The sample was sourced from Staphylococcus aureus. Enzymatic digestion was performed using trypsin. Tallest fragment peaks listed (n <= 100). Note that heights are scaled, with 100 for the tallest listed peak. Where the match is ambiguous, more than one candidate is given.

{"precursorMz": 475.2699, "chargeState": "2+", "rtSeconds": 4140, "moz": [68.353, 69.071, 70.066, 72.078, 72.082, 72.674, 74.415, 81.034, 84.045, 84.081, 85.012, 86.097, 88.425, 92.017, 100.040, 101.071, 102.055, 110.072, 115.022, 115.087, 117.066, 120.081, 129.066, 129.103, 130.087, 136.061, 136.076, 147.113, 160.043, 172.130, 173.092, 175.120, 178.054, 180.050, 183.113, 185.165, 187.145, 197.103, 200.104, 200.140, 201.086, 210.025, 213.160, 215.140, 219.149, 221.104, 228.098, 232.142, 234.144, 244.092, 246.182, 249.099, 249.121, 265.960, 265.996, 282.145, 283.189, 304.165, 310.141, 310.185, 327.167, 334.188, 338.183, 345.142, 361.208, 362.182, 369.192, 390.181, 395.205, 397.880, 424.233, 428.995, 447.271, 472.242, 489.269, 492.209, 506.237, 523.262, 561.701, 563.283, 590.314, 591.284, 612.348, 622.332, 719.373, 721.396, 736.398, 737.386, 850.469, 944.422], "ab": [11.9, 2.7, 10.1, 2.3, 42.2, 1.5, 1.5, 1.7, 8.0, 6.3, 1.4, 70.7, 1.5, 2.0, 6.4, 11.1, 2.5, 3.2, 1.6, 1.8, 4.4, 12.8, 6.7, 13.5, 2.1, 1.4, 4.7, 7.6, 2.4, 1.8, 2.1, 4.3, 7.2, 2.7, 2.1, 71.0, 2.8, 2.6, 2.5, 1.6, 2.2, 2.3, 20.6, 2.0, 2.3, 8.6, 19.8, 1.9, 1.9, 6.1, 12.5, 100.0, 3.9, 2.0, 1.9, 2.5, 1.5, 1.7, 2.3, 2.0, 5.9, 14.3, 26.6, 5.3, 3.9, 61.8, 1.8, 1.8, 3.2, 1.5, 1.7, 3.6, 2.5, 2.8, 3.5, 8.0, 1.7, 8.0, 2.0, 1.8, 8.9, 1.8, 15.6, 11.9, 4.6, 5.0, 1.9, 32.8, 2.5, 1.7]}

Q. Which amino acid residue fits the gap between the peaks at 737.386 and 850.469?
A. The gap equals 113.083 and corresponds to leucine or isoleucine (L/I), which has a residue mass of 113.084.

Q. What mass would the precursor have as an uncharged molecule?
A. 948.525 Da. Working: subtract the proton mass 1.00728 from the m/z, then multiply by 2.

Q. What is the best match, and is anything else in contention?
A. VIFTQDVK
Probability correct: 99%
Competing matches: none in contention

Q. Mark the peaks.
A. 147.113: y1; 246.182: y2; 361.208: y3; 489.269: y4; 590.314: y5; 737.386: y6; 369.192: y6²⁺; 850.469: y7; 213.160: b2; 129.103: y1-H2O; 130.087: y1-NH3; 472.242: y4-NH3; 719.373: y6-H2O; 185.165: a2; 345.142: internal-TQD; 492.209: internal-FTQD; 72.082: imm. V; 84.045: imm. Q-NH3; 84.081: imm. K-NH3; 86.097: imm. L/I; 101.071: imm. Q; 120.081: imm. F

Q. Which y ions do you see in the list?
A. y1, y2, y3, y4, y5, y6 and y7.

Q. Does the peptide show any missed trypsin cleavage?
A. Missed sites: 0.

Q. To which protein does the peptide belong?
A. Large ribosomal subunit protein bL9 (rplI, P66317), residues 3 to 10.

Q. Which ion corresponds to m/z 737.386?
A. The annotation at m/z 737.386 is y6, which stands for the last 6 residues (FTQDVK), charge 1+.